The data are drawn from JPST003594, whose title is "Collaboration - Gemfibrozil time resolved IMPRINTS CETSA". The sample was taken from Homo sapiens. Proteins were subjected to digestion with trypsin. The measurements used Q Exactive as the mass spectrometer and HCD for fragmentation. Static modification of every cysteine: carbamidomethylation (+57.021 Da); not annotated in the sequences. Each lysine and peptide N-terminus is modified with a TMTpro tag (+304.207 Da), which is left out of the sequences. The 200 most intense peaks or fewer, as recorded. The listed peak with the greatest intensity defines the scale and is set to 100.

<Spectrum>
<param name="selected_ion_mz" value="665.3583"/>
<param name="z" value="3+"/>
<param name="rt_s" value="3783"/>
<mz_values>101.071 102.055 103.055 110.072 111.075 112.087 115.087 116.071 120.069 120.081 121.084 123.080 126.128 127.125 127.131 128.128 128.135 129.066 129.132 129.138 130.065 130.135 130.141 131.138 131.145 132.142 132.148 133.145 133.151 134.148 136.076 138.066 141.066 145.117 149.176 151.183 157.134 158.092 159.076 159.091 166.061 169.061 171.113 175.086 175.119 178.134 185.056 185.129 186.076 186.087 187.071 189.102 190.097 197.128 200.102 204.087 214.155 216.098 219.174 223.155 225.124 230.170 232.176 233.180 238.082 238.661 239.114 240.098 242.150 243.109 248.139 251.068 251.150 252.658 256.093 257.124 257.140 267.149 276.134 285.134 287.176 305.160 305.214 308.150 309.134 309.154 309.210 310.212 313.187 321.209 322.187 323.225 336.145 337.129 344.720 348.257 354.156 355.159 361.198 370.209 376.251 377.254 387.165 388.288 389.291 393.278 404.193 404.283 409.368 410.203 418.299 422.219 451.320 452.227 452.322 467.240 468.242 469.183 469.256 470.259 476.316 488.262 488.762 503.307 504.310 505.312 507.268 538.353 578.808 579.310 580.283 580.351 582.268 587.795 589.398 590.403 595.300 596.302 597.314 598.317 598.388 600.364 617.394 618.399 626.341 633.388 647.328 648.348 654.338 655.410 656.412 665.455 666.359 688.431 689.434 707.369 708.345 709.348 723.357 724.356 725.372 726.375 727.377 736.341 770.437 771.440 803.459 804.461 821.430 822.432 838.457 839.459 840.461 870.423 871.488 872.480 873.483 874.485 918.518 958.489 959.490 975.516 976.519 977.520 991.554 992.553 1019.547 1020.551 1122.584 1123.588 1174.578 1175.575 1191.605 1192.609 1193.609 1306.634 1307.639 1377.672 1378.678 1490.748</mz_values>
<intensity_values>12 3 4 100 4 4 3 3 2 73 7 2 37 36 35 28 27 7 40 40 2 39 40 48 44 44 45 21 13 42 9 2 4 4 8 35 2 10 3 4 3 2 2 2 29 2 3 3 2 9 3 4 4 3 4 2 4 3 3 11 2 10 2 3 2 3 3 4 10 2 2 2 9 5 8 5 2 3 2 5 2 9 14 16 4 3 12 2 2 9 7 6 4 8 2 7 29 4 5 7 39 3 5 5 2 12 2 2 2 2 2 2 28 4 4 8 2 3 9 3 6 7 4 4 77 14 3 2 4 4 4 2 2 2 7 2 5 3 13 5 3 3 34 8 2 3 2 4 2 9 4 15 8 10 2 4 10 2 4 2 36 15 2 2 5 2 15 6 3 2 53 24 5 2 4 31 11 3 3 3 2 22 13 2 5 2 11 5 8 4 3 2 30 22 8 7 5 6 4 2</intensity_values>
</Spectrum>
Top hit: AQLADS[Dehydrated]FHLQQFFR
How sure: 0.90
Chemical formula: C87[13C]7H137N23[15N]2O23; Calculated monoisotopic mass: 1993.0495 Da; Precursor error: +1.8 ppm; Bonds covered: 13 of 13; Species: Homo sapiens
Matched peaks:
| m/z | ion |
|---|---|
| 101.071 | imm. Q |
| 110.072 | imm. H |
| 111.075 | imm. H isotope |
| 112.087 | imm. R-NH3 |
| 120.081 | imm. F |
| 121.084 | imm. F isotope |
| 126.128 | reporter |
| 127.125 | reporter |
| 127.131 | reporter |
| 128.128 | reporter |
| 128.135 | reporter |
| 129.132 | reporter |
| 129.138 | reporter |
| 130.135 | reporter |
| 130.141 | reporter |
| 131.138 | reporter |
| 131.145 | reporter |
| 132.142 | reporter |
| 132.148 | reporter |
| 133.145 | reporter |
| 133.151 | reporter |
| 134.148 | reporter |
| 157.134 | internal LA-CO |
| 158.092 | y1-NH3 |
| 159.076 | internal AD-CO |
| 175.119 | y1 |
| 185.056 | internal DS[Dehydrated] |
| 185.129 | internal LA |
| 187.071 | internal AD |
| 214.155 | internal QL-CO |
| 223.155 | internal HL-CO |
| 238.082 | internal ADS[Dehydrated]-H2O |
| 242.150 | internal QL |
| 248.139 | internal QF-CO |
| 251.150 | internal HL |
| 256.093 | internal ADS[Dehydrated] |
| 257.124 | internal QQ |
| 257.140 | internal FH-CO |
| 276.134 | internal QF |
| 285.134 | internal FH |
| 305.160 | y2-NH3 |
| 305.214 | intact tag |
| 313.187 | internal QLA |
| 322.187 | y2 |
| 336.145 | internal S[Dehydrated]FH-H2O |
| 348.257 | a1 |
| 354.156 | internal S[Dehydrated]FH |
| 355.159 | internal S[Dehydrated]FH isotope |
| 370.209 | internal LQQ |
| 376.251 | b1 |
| 377.254 | b1 isotope |
| 404.193 | internal QQF |
| 452.227 | y3-NH3 |
| 467.240 | internal S[Dehydrated]FHL |
| 468.242 | internal S[Dehydrated]FHL isotope |
| 469.183 | internal DS[Dehydrated]FH |
| 469.256 | y3 |
| 470.259 | y3 isotope |
| 476.316 | a2 |
| 488.262 | y7^2+ |
| 488.762 | y7^2+ isotope |
| 504.310 | b2 |
| 505.312 | b2 isotope |
| 507.268 | internal HLQQ |
| 578.808 | b8^2+ |
| 579.310 | b8^2+ isotope |
| 580.283 | y4-NH3 |
| 587.795 | y9-NH3^2+ |
| 589.398 | a3 |
| 590.403 | a3 isotope |
| 597.314 | y4 |
| 598.317 | y4 isotope |
| 600.364 | b3-NH3 |
| 617.394 | b3 |
| 618.399 | b3 isotope |
| 626.341 | b9-H2O^2+ |
| 688.431 | b4 |
| 689.434 | b4 isotope |
| 708.345 | y5-NH3 |
| 709.348 | y5-NH3 isotope |
| 725.372 | y5 |
| 726.375 | y5 isotope |
| 727.377 | y5 2nd isotope |
| 803.459 | b5 |
| 804.461 | b5 isotope |
| 821.430 | y6-NH3 |
| 822.432 | y6-NH3 isotope |
| 838.457 | y6 |
| 839.459 | y6 isotope |
| 840.461 | y6 2nd isotope |
| 872.480 | b6 |
| 873.483 | b6 isotope |
| 874.485 | b6 2nd isotope |
| 958.489 | y7-NH3 |
| 959.490 | y7-NH3 isotope |
| 975.516 | y7 |
| 976.519 | y7 isotope |
| 977.520 | y7 2nd isotope |
| 991.554 | a7 |
| 992.553 | a7 isotope |
| 1019.547 | b7 |
| 1020.551 | b7 isotope |
| 1122.584 | y8 |
| 1123.588 | y8 isotope |
| 1174.578 | y9-NH3 |
| 1175.575 | y9-NH3 isotope |
| 1191.605 | y9 |
| 1192.609 | y9 isotope |
| 1193.609 | y9 2nd isotope |
| 1306.634 | y10 |
| 1307.639 | y10 isotope |
| 1377.672 | y11 |
| 1378.678 | y11 isotope |
| 1490.748 | y12 |